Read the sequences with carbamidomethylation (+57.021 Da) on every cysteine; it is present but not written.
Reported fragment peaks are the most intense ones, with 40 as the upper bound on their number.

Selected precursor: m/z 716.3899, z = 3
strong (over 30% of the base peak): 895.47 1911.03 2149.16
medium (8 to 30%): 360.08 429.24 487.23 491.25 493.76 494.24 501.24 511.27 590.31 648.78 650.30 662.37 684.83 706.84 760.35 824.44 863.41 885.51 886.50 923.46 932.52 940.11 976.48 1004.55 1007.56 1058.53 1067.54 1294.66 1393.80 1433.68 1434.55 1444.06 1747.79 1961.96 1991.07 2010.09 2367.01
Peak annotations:
511.27	y4
824.44	y7
895.47	y8
1911.03	y17
2010.09	y18
662.37	b12(2+)
Best match: HVGLIHMLTHLAEALHQAR
Confidence in the match: good, 90%
Not ruled out: -
Chemical formula: C95H155N31O24S | Monoisotopic mass: 2146.1582 Da | Precursor error: -4.8 ppm | Share of listed intensity explained: 24% | Bond coverage: 5 of 18 | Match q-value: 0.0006 | Protein: Chitinase domain-containing protein 1 (Chid1, Q922Q9) | Precursor neutral mass: 2146.148 Da | Stretches of unproven order: G3-L11, E13-L15, H16-R19

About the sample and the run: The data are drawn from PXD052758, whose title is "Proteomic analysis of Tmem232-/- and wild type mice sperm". Source organism: Mus musculus. Experimental condition: material: sperm from caudal epididymis; time: 8 weeks old; multiplexed genotypes: Tmem232 knockout and wild type. Peptides were generated by digestion with trypsin. Spectra from timsTOF Pro. Note that fragments of known charge are reported as if singly charged.